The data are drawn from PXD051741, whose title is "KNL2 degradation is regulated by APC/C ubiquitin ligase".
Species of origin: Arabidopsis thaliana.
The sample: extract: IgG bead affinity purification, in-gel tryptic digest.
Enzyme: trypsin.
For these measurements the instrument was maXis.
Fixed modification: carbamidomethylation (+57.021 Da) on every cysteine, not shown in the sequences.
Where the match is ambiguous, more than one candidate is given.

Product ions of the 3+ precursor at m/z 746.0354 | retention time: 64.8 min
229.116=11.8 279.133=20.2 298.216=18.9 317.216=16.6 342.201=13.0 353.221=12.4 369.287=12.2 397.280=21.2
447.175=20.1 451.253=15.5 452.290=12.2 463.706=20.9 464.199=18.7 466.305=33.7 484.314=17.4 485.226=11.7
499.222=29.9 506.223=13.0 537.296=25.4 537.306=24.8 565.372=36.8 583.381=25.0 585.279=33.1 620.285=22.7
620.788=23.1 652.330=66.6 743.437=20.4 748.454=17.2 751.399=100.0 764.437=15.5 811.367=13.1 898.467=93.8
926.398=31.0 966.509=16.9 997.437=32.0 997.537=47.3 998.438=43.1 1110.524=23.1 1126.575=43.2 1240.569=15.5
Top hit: VHFSNPEDAIEVFVDGYAVK (near certain)
PTMs: none | Elemental formula: C103H150N24O32 | Calculated monoisotopic mass: 2235.0848 Da | Intensity explained: 59% | Bonds covered: 11 of 19 | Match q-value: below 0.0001
Peak assignments: internal EV = 229.116 | y3 = 317.216 | internal IEV = 342.201 | b8 2+ = 463.706 | b9 2+ = 499.222 | y5 = 537.306 | b5 = 585.279 | b11 2+ = 620.285 | b11 2+ 13C = 620.788 | y6 = 652.330 | y7 = 751.399 | b7 = 811.367 | y8 = 898.467 | b8 = 926.398 | b9 = 997.437 | y9 = 997.537 | b10 = 1110.524 | y10 = 1126.575